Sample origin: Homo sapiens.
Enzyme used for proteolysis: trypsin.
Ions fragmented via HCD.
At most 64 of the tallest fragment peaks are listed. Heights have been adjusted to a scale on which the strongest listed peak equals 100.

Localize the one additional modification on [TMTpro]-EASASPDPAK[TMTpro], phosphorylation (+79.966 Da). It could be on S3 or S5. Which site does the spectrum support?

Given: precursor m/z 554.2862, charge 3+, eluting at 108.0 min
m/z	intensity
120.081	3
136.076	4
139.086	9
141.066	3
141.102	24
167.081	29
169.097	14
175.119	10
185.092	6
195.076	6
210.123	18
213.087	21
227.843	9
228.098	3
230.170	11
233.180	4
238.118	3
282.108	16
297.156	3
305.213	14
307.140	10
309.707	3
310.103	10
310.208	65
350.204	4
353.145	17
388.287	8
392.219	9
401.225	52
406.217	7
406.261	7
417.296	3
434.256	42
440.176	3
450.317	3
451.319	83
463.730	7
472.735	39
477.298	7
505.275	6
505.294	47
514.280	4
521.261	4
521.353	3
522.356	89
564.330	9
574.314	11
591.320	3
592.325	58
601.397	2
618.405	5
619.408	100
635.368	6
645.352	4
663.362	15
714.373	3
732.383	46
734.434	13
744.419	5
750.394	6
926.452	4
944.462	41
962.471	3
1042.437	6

Answer: S5 ([TMTpro]-EASAS[Phospho]PDPAK[TMTpro]). For b3 at 592.325 and b4 at 663.362, S5 gives a match and placement on S3 gives none.

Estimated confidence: firm
Peak assignments: 451.319 -> y1, 522.356 -> y2, 619.408 -> y3, 310.208 -> y3 2+, 734.434 -> y4, 434.256 -> b1, 505.294 -> b2, 592.325 -> b3, 663.362 -> b4, 1042.437 -> b7, 601.397 -> y3-H2O, 574.314 -> b3-H2O, 645.352 -> b4-H2O, 732.383 -> b5-H3PO4, 944.462 -> b7-H3PO4, 406.261 -> a1, 477.298 -> a2, 564.330 -> a3, 635.368 -> a4, 141.102 -> internal-PA-CO, 169.097 -> internal-PA, 185.092 -> internal-PD-CO, 213.087 -> internal-PD, 305.213 -> tag ion